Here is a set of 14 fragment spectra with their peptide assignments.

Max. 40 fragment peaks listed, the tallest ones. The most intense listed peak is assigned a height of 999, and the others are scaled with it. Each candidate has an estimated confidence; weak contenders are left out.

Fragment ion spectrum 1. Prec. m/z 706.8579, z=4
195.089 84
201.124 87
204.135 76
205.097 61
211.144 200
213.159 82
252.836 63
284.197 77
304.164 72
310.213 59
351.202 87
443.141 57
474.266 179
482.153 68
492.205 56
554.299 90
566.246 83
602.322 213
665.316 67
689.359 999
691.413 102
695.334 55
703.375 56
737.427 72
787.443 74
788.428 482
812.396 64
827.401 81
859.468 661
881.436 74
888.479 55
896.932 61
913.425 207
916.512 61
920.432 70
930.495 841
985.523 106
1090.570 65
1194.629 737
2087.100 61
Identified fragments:
  304.164 y2 +ER
  474.266 y4 +AV
  602.322 y5 +Q
  689.359 y6 +S
  788.428 y7 +V
  859.468 y8 +A
  930.495 y9 +A
  205.097 b2 +GF
  492.205 b5 +DTA
  920.432 b9
  201.124 internal LS
Proposed peptides:
#1 GFDTALSDLFGLGSGVSGNVAAVSQAVER - probable
Error: -0.5 ppm; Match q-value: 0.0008; Protein's organism: Nematostella vectensis; Stretches of unproven order: G1-F2, D3-A5, L6-L9, F10-V20, A26-V27, E28-R29

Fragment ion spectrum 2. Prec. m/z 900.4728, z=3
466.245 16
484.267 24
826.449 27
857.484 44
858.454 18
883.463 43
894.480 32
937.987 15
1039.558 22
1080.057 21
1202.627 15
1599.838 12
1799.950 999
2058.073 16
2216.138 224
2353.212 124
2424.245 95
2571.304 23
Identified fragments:
  826.449 y7
  1039.558 y10 +GGV
  1202.627 y11 +Y
  2058.073 y18
  1080.057 y19^2 +T
  2216.138 y20 +G
  2353.212 y21 +H
  2424.245 y22 +A
  2571.304 y23 +F
  484.267 b4
  894.480 prec-H2O^3
Proposed peptides:
#1 KFAHGTMLRPVVC(cam)YGGVSVSHQLR - probable
Error: +0.6 ppm; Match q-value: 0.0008; Stretches of unproven order: M7-C13, G15-V17, S18-R24

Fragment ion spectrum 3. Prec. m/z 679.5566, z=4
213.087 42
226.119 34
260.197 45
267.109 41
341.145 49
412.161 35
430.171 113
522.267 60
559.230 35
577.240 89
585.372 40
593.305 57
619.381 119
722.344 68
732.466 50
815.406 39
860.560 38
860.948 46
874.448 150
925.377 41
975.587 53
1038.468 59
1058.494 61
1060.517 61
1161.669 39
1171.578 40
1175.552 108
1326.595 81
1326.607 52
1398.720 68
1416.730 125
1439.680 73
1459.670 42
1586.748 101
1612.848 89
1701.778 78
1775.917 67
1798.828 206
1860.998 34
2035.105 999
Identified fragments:
  522.267 y4
  593.305 y5 +A
  722.344 y6 +E
  1326.595 y11
  1439.680 y12 +I
  1586.748 y13 +F
  1701.778 y14 +D
  1798.828 y15 +P
  267.109 b2 +EH
  430.171 b3 +Y
  577.240 b4 +F
  412.161 b3-H2O
  559.230 b4-H2O
  341.145 internal PQD
Proposed peptides:
#1 EHYFPQDPDFITDEMKEAPSYR - confident
Error: +0.5 ppm; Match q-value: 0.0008; Protein's organism: Nematostella vectensis; Stretches of unproven order: E1-H2, P5-D7, T12-K16, P19-R22

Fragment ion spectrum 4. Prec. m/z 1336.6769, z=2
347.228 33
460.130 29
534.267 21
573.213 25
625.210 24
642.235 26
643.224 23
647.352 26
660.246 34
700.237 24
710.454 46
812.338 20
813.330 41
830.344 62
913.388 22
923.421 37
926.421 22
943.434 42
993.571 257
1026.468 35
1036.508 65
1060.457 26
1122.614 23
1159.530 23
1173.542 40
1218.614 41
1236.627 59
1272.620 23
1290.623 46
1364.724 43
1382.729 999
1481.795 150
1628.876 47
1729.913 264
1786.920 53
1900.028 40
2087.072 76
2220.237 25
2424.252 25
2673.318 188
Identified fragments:
  347.228 y3 +SIK
  710.454 y6 +HLI
  993.571 y9 +PGE
  1122.614 y10 +E
  1382.729 y12 +PY
  1481.795 y13 +V
  1628.876 y14 +F
  1729.913 y15 +T
  1900.028 y17 +GI
  573.213 b5
  660.246 b6 +S
  830.344 b8 +LG
  943.434 b9 +I
  1290.623 b12 +TFV
  1364.724 y12-H2O
  642.235 b6-H2O
  643.224 b6-NH3
  812.338 b8-H2O
  813.330 b8-NH3
  1026.468 b10-H2O
  1173.542 b11-H2O
  1272.620 b12-H2O
  460.130 internal NDDD
  534.267 internal PGEHL
  647.352 internal PGEHLI
Proposed peptides:
#1 INDDDSLGITFVPYEPGEHLISIK - confident
Error: +0.4 ppm; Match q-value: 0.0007; Protein's organism: Nematostella vectensis; Stretches of unproven order: I1-D5, P13-Y14, P16-E18, H19-I21, S22-K24

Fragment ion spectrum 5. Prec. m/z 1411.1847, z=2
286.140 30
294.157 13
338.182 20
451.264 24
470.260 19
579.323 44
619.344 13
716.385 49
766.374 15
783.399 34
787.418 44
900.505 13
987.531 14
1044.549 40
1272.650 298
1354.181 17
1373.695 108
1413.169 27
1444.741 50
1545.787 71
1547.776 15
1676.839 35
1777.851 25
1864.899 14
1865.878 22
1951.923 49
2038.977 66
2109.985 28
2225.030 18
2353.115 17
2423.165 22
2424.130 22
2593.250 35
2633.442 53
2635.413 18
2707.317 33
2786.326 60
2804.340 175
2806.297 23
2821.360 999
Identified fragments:
  338.182 y2 +YR
  451.264 y3 +I
  579.323 y4 +Q
  716.385 y5 +H
  787.418 y6 +A
  900.505 y7 +L
  987.531 y8 +S
  1044.549 y9 +G
  1272.650 y11 +PM
  1373.695 y12 +T
  1444.741 y13 +A
  1545.787 y14 +T
  1676.839 y15 +M
  1777.851 y16 +T
  1864.899 y17 +S
  1951.923 y18 +S
  2038.977 y19 +S
  2109.985 y20 +A
  2423.165 y23 +AQN
  2593.250 y25 +GL
  286.140 b3 +DLG
  470.260 b5 +LA
  783.399 b8 +QNA
  766.374 b8-NH3
  2225.030 b23-H2O
  2353.115 b24-H2O
  2821.360 prec
Proposed peptides:
#1 DLGLAQNASSSTMTATPMGSLAHQIYR - confident
Error: +0.5 ppm; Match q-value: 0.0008; Protein's organism: Nematostella vectensis; Stretches of unproven order: D1-L2, Q6-N7, P17-M18, Y26-R27

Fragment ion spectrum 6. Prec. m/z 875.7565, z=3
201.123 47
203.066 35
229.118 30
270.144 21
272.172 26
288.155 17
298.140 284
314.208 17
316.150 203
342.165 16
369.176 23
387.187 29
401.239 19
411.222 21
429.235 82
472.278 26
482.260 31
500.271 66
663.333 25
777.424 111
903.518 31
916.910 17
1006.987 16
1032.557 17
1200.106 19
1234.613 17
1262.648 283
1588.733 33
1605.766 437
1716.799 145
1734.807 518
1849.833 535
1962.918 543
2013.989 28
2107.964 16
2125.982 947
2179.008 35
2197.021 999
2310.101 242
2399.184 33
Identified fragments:
  272.172 y2 +PR
  903.518 y8
  1032.557 y9 +E
  1262.648 y11 +TE
  1605.766 y14 +PMD
  1734.807 y15 +E
  1849.833 y16 +D
  1962.918 y17 +L
  2125.982 y18 +Y
  2197.021 y19 +A
  2310.101 y20 +L
  203.066 b2 +DS
  316.150 b3 +L
  429.235 b4 +L
  500.271 b5 +A
  663.333 b6 +Y
  1588.733 y14-NH3
  1716.799 y15-H2O
  916.910 y16-NH3^2
  2107.964 y18-H2O
  2179.008 y19-H2O
  298.140 b3-H2O
  411.222 b4-H2O
  482.260 b5-H2O
  288.155 a3
  401.239 a4
  472.278 a5
  201.123 internal SL
  229.118 internal LD
  314.208 internal SLL
  387.187 internal ESGL
Proposed peptides:
#1 DSLLAYLDEPMDTEESGLAFRPR - confident
Error: +1.8 ppm; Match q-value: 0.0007; Protein's organism: Nematostella vectensis; Stretches of unproven order: D1-S2, P10-D12, T13-E14, S16-R21, P22-R23

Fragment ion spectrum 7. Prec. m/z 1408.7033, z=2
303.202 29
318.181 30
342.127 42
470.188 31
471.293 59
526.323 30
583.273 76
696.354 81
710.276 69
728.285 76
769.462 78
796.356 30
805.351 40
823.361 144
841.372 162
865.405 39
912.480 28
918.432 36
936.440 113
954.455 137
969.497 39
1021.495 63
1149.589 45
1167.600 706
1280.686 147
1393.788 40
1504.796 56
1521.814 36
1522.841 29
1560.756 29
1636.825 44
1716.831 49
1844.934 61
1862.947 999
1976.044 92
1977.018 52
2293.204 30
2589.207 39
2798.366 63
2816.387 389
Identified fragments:
  303.202 y3 +GVK
  912.480 y8
  969.497 y9 +G
  1167.600 y11 +PT
  1280.686 y12 +I
  1521.814 y14 +QI
  1862.947 y17 +PED
  1976.044 y18 +L
  2293.204 y21 +GFL
  728.285 b7
  841.372 b8 +L
  954.455 b9 +L
  1021.495 b19^2
  1149.589 y11-H2O
  1504.796 y14-NH3
  1844.934 y17-H2O
  710.276 b7-H2O
  823.361 b8-H2O
  936.440 b9-H2O
  2816.387 prec
  318.181 internal GFL
  342.127 internal PED
  470.188 internal PEDQ
  471.293 internal FLLP
  583.273 internal PEDQI
  696.354 internal PEDQII
Proposed peptides:
#1 DTGSYGFLLPEDQIIPTGHETLEGVK - confident
Error: +0.2 ppm; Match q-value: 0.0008; Protein's organism: Nematostella vectensis; Stretches of unproven order: D1-Y5, G6-F7, P10-D12, Q13-I14, P16-T17, E20-E23, G24-K26

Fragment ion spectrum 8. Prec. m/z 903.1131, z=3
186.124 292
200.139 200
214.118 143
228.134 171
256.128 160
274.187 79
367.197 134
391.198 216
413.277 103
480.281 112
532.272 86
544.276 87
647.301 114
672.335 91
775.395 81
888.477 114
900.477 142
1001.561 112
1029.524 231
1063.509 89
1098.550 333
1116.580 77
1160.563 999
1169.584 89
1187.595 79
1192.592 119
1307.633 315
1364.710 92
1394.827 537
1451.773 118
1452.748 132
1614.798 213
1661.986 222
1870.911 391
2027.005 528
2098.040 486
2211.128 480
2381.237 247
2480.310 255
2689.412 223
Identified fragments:
  544.276 y4
  672.335 y5 +Q
  1063.509 y8 +DYI
  1160.563 y9 +P
  1307.633 y10 +F
  214.118 b2 +NV
  186.124 a2
Proposed peptides:
#1 NVPKPVTTFEESAFPDYIQSYFK - probable
Error: -1.6 ppm; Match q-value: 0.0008; Protein's organism: Nematostella vectensis; Stretches of unproven order: N1-V2, P3-A13, D16-I18, S20-K23

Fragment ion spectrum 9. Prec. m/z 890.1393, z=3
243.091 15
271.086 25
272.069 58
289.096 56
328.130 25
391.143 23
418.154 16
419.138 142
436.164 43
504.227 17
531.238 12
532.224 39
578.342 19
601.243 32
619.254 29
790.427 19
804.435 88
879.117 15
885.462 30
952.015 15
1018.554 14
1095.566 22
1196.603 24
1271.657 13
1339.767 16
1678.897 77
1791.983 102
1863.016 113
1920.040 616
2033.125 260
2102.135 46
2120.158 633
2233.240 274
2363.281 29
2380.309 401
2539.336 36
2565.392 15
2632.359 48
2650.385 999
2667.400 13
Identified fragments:
  578.342 y4
  804.435 y6 +PE
  1095.566 y8 +YQ
  1196.603 y9 +T
  790.427 y12^2 +NRI
  1678.897 y13 +V
  1791.983 y14 +L
  1863.016 y15 +A
  1920.040 y16 +G
  2033.125 y17 +L
  2120.158 y18 +S
  2233.240 y19 +L
  2380.309 y20 +F
  289.096 b2 +QC(cam)
  436.164 b3 +F
  952.015 y16-NH3^2
  2102.135 y18-H2O
  2363.281 y20-NH3
  271.086 b2-H2O
  272.069 b2-NH3
  418.154 b3-H2O
  419.138 b3-NH3
  531.238 b4-H2O
  532.224 b4-NH3
  619.254 b5-NH3
Proposed peptides:
#1 QC(cam)FLSLGALVNRITYQPEFKQR - confident
Error: +0.2 ppm; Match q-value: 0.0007; Protein's organism: Nematostella vectensis; Stretches of unproven order: Q1-C2, N11-I13, Y15-Q16, P17-E18, F19-R22

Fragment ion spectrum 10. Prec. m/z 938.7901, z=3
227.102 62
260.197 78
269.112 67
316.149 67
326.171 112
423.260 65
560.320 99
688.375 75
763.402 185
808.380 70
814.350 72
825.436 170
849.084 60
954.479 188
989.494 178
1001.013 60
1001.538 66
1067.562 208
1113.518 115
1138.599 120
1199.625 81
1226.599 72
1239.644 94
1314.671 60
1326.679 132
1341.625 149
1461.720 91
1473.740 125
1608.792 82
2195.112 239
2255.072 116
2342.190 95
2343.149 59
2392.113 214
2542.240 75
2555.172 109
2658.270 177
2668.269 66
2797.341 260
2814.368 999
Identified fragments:
  260.197 y2 +IK
  423.260 y3 +Y
  560.320 y4 +H
  688.375 y5 +Q
  825.436 y6 +H
  954.479 y7 +E
  1067.562 y8 +I
  1138.599 y9 +A
  1239.644 y10 +T
  1326.679 y11 +S
  1473.740 y12 +F
  1001.013 y16^2
  2195.112 y18 +GH
  2342.190 y19 +F
  2658.270 y22 +DNS
  814.350 b8
  1113.518 b10 +WL
  1226.599 b11 +L
  1341.625 b12 +D
  2255.072 b20
  2392.113 b21 +H
  2555.172 b22 +Y
  2668.269 b23 +I
  2814.368 prec
Proposed peptides:
#1 GVDNSFGHWLLDFSTAIEHQHYIK - confident
Error: -2.7 ppm; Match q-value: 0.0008; Protein's organism: Nematostella vectensis; Stretches of unproven order: G1-V2, D3-S5, G7-H8, W9-L10

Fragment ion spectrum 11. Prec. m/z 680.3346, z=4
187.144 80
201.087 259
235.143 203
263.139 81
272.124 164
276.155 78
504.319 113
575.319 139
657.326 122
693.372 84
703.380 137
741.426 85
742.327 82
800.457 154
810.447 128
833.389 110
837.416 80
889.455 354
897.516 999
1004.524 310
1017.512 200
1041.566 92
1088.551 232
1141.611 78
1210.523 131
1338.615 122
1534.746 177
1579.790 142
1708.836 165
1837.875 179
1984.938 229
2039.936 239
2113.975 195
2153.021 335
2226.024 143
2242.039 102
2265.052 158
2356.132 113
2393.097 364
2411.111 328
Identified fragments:
  657.326 y6
  1004.524 y9 +PHL
  1579.790 y14
  1708.836 y15 +E
  1837.875 y16 +E
  1984.938 y17 +F
  2113.975 y18 +E
  2242.039 y19 +Q
  263.139 b2 +VY
  889.455 y8-H2O
  235.143 a2
Proposed peptides:
#1 VYTLQEFEEGMIHHPHLGAPEQR - probable
Error: +2.7 ppm; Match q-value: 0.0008; Protein's organism: Nematostella vectensis; Stretches of unproven order: V1-Y2, T3-L4, G10-H14, P15-L17, G18-R23

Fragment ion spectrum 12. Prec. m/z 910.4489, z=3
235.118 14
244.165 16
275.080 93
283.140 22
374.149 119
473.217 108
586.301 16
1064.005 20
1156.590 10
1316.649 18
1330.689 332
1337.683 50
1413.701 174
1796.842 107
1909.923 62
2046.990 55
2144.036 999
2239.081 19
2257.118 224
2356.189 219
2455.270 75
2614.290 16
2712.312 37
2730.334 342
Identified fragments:
  1337.683 y12
  1796.842 y17
  1909.923 y18 +I
  2046.990 y19 +H
  2144.036 y20 +P
  2257.118 y21 +L
  2356.189 y22 +V
  2455.270 y23 +V
  275.080 b2 +NC(cam)
  374.149 b3 +V
  473.217 b4 +V
  586.301 b5 +L
  1064.005 y20-NH3^2
  235.118 internal PH
Proposed peptides:
#1 NC(cam)VVLPHIGSAEDATRTEMATLTSR - probable
Error: -0.9 ppm; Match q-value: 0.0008; Protein's organism: Nematostella vectensis; Stretches of unproven order: N1-C2, G9-D13, A14-R25

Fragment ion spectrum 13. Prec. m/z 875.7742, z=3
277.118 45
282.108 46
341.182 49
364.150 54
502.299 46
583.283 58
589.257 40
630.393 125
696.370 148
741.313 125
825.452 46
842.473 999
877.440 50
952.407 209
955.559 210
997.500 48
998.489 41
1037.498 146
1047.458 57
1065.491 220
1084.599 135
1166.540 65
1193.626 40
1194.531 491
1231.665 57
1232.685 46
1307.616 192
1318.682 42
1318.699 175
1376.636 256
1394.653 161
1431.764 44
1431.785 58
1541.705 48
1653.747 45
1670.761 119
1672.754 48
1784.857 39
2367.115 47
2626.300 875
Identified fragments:
  502.299 y4
  630.393 y5 +K
  842.473 y7 +PD
  955.559 y8 +I
  1084.599 y9 +E
  1231.665 y10 +F
  1318.699 y11 +S
  1431.785 y12 +L
  741.313 b5
  952.407 b7 +PN
  1065.491 b8 +I
  1194.531 b9 +E
  1307.616 b10 +L
  1394.653 b11 +S
  1670.761 b13 +FE
  825.452 y7-NH3
  589.257 b9-NH3^2
  1376.636 b11-H2O
  1653.747 b13-NH3
  1037.498 a8
  1166.540 a9
  277.118 internal FE
  341.182 internal PDK
  364.150 internal SFE
  583.283 internal PDKNQ
  696.370 internal PDKNQI
Proposed peptides:
#1 FC(cam)NRYPNIELSFEIPDKNQIK - confident
Error: -1.9 ppm; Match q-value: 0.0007; Protein's organism: Nematostella vectensis; Stretches of unproven order: F1-Y5, P6-N7, P15-D16, N18-K21

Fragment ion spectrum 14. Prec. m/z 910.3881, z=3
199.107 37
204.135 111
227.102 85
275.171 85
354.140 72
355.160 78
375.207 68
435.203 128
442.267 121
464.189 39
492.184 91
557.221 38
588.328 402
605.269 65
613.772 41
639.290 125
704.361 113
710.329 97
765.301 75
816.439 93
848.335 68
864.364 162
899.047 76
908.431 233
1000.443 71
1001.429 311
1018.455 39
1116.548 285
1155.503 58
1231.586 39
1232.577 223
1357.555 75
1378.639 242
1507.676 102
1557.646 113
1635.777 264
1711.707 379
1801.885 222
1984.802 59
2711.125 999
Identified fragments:
  204.135 y2 +GK
  275.171 y3 +A
  435.203 y4 +C(cam)
  639.290 y6 +GF
  710.329 y7 +A
  908.431 y9 +PT
  1155.503 y11 +C(cam)S
  1357.555 y13 +SD
  1711.707 y16 +PEQ
  1018.455 b8
  354.140 b3-H2O
  492.184 b4-NH3
  605.269 b5-NH3
  765.301 b6-NH3
  864.364 b7-NH3
  1000.443 b8-H2O
  1001.429 b8-NH3
  613.772 b10-H2O^2
  1557.646 b13-NH3
  355.160 internal PEQ
  557.221 internal PEQSD
Proposed peptides:
#1 QQDHIC(cam)VHPEQSDC(cam)SPTAGFC(cam)AGK - probable
Error: -0.1 ppm; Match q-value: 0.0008; Protein's organism: Nematostella vectensis; Stretches of unproven order: Q1-H8, P9-Q11, S12-D13, C14-S15, P16-T17, G19-F20, G23-K24

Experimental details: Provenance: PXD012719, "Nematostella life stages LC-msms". This sample is of Nematostella vectensis origin. Proteolytic enzyme: trypsin. MS instrument: Q Exactive. Charge deconvolution was applied to those fragments whose charge was readable.